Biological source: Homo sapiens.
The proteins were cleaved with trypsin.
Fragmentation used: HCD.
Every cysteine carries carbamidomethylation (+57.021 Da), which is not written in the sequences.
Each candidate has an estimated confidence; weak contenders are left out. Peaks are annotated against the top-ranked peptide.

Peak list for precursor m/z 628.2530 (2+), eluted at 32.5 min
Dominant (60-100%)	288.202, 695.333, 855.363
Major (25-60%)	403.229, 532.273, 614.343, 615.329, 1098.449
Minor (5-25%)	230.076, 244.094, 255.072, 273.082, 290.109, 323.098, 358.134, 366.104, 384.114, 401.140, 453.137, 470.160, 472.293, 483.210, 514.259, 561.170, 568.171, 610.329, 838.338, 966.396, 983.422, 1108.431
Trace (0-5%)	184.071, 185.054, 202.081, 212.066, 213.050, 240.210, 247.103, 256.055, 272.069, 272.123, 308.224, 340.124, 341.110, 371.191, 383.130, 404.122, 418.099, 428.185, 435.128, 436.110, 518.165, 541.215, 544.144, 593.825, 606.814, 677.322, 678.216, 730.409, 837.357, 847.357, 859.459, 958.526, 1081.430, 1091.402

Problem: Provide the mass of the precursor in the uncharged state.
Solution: Evaluating 2 × (m/z − 1.00728) gives 1254.491 Da.

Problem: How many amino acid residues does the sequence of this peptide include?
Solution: 9 residues.

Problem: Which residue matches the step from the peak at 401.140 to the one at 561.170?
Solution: Gap of 160.030 observed, consistent with residue mass 160.031 for cysteine (C) with carbamidomethylation.

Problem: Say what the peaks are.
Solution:
y2 288.202
y3 403.229
y4 532.273
y5 695.333
y6 855.363
y6^2 428.185
y7 983.422
y8 1098.449
b2 273.082
b3 401.140
b4 561.170
y4-H2O 514.259
y5-H2O 677.322
y6-H2O 837.357
y6-NH3 838.338
y7-NH3 966.396
y7-H2O^2 483.210
y8-NH3 1081.430
y8-NH3^2 541.215
b2-H2O 255.072
b2-NH3 256.055
b3-H2O 383.130
b3-NH3 384.114
b4-NH3 544.144
internal DQ 244.094
internal DQC 404.122
internal CYED 568.171

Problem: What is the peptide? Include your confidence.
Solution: (+43.01)-NDQCYEDIR
Conf.: 99%